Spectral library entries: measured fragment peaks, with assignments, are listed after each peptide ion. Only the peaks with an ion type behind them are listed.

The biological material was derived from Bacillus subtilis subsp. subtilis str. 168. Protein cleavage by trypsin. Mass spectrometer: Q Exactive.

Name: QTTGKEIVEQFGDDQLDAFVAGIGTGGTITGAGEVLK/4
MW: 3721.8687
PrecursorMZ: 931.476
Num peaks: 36
101.072 10 a1+
120.081 81 F immonium
129.103 14 y1-H2O+
143.118 11 VA-CO internal
147.113 20 y1+
171.113 9 VA internal
228.135 12 VAG internal
229.118 10 VE internal
230.114 13 b2+
258.108 10 EQ internal
260.197 18 y2+
357.176 9 VEQ internal
359.265 9 y3+
545.333 20 y5+
616.362 11 y6+
673.387 57 y7+
741.383 19 b7-NH3+
774.437 100 y8+
840.450 23 b8-NH3+
857.477 13 b8+
887.531 25 y9+
986.512 11 b9+
1045.589 38 y11+
1096.558 12 b10-H2O+
1097.547 13 b10-NH3+
1102.616 53 y12+
1114.575 24 b10+
1203.655 30 y13+
1242.670 48 y14-H2O+
1260.679 89 y14+
1412.771 16 y16-H2O+
1430.774 21 y16+
1483.810 13 y17-H2O+
1676.781 15 b15+
1886.864 12 b17-H2O+
1957.920 20 b18-H2O+
Conf.: near certain, 99%